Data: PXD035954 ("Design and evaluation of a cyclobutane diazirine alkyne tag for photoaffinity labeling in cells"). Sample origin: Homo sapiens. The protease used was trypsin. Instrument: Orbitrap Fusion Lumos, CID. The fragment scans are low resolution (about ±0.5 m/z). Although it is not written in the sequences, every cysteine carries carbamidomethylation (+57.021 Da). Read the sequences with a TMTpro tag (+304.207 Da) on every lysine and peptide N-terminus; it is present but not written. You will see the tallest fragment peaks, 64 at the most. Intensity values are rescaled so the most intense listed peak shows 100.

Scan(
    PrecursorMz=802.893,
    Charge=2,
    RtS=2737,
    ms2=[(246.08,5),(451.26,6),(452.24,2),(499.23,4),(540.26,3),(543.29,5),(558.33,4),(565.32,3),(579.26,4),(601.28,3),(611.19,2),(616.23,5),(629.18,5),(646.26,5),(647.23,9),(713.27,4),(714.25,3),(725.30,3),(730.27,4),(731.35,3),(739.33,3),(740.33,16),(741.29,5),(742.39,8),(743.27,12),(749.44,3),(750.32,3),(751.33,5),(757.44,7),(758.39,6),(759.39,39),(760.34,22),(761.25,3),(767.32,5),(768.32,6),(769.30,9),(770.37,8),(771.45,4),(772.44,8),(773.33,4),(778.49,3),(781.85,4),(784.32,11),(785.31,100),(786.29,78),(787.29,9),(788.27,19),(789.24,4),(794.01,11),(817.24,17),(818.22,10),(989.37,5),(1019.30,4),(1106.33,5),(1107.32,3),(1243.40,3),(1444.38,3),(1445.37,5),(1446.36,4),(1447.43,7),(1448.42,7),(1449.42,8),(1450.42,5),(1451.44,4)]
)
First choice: GHSSDSNPAICR
Confidence: 0.90
Next best: -
PTMs: only the fixed ones | Monoisotopic mass: 1603.7697 Da | Intensity explained: 15% | Bond coverage: 4 of 11 | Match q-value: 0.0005 | Species: Homo sapiens | Stretches of unproven order: G1-H2, S3-D5, P8-R12
Labelled peaks: 616.23 y5; 730.27 y6; 817.24 y7; 499.23 b2; 788.27 b5; 989.37 b7; 713.27 y6-17; 558.33 a3; 794.01 parent-18(2+); 789.24 b5+i; 818.22 y7+i